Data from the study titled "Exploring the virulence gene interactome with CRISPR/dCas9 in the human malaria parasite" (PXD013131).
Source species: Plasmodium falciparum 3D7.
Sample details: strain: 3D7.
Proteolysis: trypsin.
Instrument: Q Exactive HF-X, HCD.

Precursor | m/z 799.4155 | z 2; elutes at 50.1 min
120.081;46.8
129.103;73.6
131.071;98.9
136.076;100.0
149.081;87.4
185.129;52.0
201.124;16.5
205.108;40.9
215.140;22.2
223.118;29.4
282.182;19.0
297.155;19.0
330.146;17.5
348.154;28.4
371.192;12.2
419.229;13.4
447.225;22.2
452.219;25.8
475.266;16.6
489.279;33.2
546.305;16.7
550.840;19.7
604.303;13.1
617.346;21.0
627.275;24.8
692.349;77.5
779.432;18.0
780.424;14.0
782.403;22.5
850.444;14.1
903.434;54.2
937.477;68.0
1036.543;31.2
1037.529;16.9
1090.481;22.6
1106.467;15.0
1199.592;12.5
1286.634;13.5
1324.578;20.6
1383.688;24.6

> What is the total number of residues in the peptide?
Residue count: 14.

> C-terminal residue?
Lysine, i.e. K.

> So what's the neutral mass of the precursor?
1596.816 Da. Working: subtract the proton mass 1.00728 from the m/z, then multiply by 2.

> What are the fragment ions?
imm(F) at 120.081; y1-H2O at 129.103; imm(Y) at 136.076; b2 at 215.140; PSY-H2O internal at 330.146; PSY internal at 348.154; PSYV internal at 447.225; y4 at 489.279; y5 at 604.303; y12++ at 692.349; y7 at 850.444; y8 at 937.477; y9 at 1036.543; y10 at 1199.592; y11 at 1286.634; y12 at 1383.688

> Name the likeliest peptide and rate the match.
ITPSYVSFVDGERK (confidence 0.99)

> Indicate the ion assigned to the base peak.
The signal at m/z 136.076 is annotated imm(Y): the immonium ion of tyrosine.